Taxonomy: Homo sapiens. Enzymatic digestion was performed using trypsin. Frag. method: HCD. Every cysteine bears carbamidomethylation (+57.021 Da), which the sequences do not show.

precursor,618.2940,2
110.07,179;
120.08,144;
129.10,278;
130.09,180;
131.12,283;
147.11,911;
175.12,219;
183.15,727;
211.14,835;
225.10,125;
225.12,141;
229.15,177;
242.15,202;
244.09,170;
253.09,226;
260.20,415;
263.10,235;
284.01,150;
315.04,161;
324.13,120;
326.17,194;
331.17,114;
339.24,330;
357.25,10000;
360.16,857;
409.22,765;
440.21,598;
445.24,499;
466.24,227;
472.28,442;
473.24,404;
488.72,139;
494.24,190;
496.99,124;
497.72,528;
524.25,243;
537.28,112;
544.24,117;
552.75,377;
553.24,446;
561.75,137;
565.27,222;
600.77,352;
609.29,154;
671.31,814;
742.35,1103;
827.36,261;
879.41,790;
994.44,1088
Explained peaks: 110.07: immonium H, 120.08: immonium F, 175.12: y1, 225.12: b2-NH3, 242.15: b2, 324.13: internal DHA, 409.22: y3, 440.21: y7^2, 466.24: a4, 488.72: y8-H2O^2, 494.24: b4, 497.72: y8^2, 524.25: y4, 537.28: a5, 552.75: y9-H2O^2, 553.24: y9-NH3^2, 561.75: y9^2, 565.27: b5, 609.29: parent-H2O^2, 671.31: y5, 742.35: y6, 827.36: b7, 879.41: y7, 994.44: y8
Sequence: LQDHAFDFSR
Posterior probability: 0.99
Chemical formula: C55H78N16O17
Precursor error: +0.3 ppm
Bonds covered: 8 of 9
From protein: Leucine-rich repeats and immunoglobulin-like domains protein 2 (LRIG2, O94898)
Location: 1045-1054
Taxon: Homo sapiens
Stretches of unproven order: F8-S9